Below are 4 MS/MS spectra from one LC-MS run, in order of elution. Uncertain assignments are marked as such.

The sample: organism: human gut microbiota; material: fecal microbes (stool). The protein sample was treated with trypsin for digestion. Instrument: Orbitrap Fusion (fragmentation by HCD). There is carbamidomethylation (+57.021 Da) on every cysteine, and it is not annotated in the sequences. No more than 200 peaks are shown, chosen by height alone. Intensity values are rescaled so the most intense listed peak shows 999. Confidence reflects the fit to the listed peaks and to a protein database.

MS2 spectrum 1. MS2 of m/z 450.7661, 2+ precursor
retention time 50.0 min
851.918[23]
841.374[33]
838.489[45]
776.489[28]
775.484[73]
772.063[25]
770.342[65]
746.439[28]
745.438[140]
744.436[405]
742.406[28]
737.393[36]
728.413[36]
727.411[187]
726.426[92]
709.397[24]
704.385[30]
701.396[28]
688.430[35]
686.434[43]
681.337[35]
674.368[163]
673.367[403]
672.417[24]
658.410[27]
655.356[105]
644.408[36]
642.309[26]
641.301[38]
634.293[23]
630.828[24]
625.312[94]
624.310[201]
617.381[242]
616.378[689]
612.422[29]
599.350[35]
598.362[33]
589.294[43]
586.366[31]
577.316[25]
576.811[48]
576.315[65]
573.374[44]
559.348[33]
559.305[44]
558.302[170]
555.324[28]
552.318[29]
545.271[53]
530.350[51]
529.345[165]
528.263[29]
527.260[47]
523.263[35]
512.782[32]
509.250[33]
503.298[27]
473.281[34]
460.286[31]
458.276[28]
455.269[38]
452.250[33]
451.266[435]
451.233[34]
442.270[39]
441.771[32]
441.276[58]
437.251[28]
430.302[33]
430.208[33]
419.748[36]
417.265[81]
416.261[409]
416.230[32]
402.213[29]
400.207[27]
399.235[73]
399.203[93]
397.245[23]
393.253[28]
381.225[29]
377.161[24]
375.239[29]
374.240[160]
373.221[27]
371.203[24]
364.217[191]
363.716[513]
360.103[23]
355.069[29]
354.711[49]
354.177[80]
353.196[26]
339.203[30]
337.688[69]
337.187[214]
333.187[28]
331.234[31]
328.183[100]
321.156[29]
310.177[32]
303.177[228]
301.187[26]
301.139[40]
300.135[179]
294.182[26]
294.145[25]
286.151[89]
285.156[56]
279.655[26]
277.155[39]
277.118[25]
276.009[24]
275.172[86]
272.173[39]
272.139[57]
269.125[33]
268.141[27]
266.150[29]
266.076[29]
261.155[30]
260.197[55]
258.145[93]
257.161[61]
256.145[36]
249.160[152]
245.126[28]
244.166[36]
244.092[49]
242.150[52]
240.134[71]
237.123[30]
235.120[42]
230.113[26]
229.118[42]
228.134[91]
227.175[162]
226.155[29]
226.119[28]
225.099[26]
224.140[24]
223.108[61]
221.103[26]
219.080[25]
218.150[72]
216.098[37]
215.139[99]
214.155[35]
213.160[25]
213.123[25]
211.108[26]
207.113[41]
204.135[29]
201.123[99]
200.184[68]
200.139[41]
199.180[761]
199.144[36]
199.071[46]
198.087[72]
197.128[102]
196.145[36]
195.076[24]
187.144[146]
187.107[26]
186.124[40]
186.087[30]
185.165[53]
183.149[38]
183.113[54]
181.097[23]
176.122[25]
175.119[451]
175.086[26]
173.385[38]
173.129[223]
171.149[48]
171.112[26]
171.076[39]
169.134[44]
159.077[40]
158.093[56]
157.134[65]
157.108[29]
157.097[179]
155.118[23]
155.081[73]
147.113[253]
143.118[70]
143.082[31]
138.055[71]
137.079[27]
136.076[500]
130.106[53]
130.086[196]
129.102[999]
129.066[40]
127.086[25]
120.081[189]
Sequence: GVQSILQR - very likely, 95%
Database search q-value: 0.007; Measured neutral mass: 899.518 Da; Residues whose order the peaks leave open: G1-V2
Annotation:
a2 129.102
a2 isotope 130.106
b2 157.097
y1-H2O 157.108
y1-NH3 158.093
y1 175.119
y1 isotope 176.122
a3 257.161
b3 285.156
y2-NH3 286.151
y2 303.177
b4-H2O 354.177
y6-H2O++ 363.716
y6-H2O++ isotope 364.217
y3-NH3 399.235
y3 416.261
y3 isotope 417.265
int QSIL 442.270
y4 529.345
y4 isotope 530.350
y5-NH3 599.350
y5 616.378
y5 isotope 617.381
y6-NH3 727.411
y6-NH3 isotope 728.413
y6 744.436
y6 isotope 745.438
y6 2nd isotope 746.439

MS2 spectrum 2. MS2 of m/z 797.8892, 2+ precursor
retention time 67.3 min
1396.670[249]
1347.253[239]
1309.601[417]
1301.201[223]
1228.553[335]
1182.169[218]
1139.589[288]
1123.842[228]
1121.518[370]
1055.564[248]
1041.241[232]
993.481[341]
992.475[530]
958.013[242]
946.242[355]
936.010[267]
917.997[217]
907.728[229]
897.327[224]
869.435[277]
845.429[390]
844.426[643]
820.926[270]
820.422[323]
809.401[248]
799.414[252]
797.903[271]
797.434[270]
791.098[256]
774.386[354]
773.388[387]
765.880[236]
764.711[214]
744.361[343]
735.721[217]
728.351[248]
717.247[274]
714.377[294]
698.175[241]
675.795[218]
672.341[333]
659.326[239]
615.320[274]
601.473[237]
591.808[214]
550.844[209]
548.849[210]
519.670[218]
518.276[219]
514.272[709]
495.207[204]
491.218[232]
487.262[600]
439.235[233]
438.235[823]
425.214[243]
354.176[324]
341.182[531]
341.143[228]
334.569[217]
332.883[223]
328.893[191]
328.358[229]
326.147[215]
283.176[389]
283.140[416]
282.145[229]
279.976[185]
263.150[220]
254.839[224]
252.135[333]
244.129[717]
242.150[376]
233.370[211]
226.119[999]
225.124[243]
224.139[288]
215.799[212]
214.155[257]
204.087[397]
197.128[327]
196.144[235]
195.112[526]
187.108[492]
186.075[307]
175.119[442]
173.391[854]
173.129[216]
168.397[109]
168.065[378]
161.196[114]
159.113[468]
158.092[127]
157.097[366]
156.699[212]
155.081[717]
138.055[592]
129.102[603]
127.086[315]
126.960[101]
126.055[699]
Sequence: none found
Measured neutral mass: 1593.764 Da

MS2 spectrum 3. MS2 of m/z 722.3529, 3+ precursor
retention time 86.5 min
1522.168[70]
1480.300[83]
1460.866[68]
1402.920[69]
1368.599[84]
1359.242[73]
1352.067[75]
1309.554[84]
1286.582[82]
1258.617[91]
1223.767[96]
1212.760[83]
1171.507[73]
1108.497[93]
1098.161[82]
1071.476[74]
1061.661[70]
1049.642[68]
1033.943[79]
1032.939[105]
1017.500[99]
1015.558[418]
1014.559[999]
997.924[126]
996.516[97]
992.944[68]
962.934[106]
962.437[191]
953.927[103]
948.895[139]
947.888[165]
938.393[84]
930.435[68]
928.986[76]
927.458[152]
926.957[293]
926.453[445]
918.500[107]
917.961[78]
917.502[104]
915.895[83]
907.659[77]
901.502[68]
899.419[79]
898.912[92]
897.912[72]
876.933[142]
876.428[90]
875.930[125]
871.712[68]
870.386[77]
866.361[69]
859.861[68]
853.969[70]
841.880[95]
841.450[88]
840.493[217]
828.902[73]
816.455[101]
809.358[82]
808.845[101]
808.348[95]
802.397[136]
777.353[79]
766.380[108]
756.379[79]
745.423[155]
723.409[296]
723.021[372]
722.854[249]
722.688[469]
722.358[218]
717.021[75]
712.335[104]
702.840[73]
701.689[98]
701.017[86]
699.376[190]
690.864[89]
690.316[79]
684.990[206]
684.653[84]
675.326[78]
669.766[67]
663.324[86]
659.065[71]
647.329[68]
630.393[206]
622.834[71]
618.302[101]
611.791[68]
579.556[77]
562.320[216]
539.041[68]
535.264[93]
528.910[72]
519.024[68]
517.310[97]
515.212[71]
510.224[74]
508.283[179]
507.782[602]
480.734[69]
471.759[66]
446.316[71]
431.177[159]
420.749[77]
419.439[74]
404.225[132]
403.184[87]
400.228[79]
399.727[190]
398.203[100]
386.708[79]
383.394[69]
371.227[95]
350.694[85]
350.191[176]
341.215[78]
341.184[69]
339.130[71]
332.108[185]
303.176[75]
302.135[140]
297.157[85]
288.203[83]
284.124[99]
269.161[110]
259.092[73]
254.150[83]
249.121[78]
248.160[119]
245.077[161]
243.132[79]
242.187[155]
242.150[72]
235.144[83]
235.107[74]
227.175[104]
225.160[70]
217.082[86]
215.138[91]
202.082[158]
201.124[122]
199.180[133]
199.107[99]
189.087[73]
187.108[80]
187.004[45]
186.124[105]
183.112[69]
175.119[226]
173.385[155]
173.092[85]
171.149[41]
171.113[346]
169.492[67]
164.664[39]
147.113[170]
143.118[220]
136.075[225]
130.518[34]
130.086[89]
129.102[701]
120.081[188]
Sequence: LKELEEM[Oxidation]DFTDVHGSGLTK - very likely, 90%
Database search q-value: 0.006; Measured neutral mass: 2164.037 Da; Residues whose order the peaks leave open: L1-K2, L4-E6, M7-D11, G14-L17
Annotation:
immonium F 120.081
y1-H2O 129.102
y1-NH3 130.086
y1 147.113
y4-NH3++ 201.124
b2-NH3 225.160
b2 242.187
y2 248.160
y7-H2O++ 341.184
y7++ 350.191
y7++ isotope 350.694
b3 371.227
y8++ 399.727
y8++ isotope 400.228
y6 562.320
y7 699.376
precursor-CH4SO+++ 701.017
y13++ 712.335
y16++ 897.912
y17-CH4SO++ 930.435
y17-NH3++ 953.927
y17++ 962.437
y17++ isotope 962.934
y10-H2O 996.516
y12-H2O 1258.617

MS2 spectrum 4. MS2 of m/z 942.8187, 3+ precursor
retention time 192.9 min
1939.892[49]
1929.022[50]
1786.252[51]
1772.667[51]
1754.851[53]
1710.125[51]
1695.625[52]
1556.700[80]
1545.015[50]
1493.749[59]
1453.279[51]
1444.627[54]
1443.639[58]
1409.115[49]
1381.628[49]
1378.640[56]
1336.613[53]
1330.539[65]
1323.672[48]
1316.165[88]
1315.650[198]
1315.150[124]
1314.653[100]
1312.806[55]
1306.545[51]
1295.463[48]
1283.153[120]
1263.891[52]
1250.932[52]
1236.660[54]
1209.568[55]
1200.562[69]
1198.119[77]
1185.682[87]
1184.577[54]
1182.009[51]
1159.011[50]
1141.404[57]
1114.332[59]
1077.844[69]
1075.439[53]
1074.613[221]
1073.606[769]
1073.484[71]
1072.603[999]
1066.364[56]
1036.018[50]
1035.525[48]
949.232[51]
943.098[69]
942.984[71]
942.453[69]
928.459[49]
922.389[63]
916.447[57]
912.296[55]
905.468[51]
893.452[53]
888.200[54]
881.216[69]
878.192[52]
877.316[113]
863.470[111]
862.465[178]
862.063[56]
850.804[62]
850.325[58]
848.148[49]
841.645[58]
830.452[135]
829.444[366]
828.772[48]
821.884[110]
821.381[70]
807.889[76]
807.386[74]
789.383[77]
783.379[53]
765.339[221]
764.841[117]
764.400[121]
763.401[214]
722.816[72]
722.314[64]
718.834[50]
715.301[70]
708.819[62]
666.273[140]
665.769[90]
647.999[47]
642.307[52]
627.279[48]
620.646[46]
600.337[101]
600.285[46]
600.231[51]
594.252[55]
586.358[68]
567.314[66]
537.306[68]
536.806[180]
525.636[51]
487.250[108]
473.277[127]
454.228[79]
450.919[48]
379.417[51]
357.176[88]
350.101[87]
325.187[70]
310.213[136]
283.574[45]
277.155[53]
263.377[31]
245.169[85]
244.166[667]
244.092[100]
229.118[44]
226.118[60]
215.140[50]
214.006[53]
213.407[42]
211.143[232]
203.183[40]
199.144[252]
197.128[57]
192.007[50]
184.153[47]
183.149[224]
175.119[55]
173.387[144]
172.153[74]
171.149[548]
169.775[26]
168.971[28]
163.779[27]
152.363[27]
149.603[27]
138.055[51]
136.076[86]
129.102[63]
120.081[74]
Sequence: VVSM[Oxidation]DENFHPLNELIPLVYIQDPK - very likely, 90%
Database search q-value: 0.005; Measured neutral mass: 2825.434 Da; Residues whose order the peaks leave open: S3-H9, P10-E13, P16-L17, Q21-D22, P23-K24
Annotation:
immonium F 120.081
y1-H2O 129.102
immonium Y 136.076
a2 171.149
a2 isotope 172.153
b2 199.144
y2 244.166
y2 isotope 245.169
int PLV 310.213
int PLN 325.187
int SM[Oxidation]D 350.101
int LNE 357.176
int PLNE 454.228
int PLVY 473.277
y4 487.250
y9++ 536.806
y9++ isotope 537.306
int PLNEL 567.314
int PLVYI 586.358
y5 600.337
y6 763.401
y6 isotope 764.400
b13++ 764.841
b14++ 821.381
b14++ isotope 821.884
y7 862.465
y7 isotope 863.470
y9 1072.603
y9 isotope 1073.606
y9 2nd isotope 1074.613
b9 1075.439
y10 1185.682
b22-H2O++ 1283.153
y22++ 1314.653
y22++ isotope 1315.150
y22++ 2nd isotope 1315.650
b12-H2O 1381.628
b15 1754.851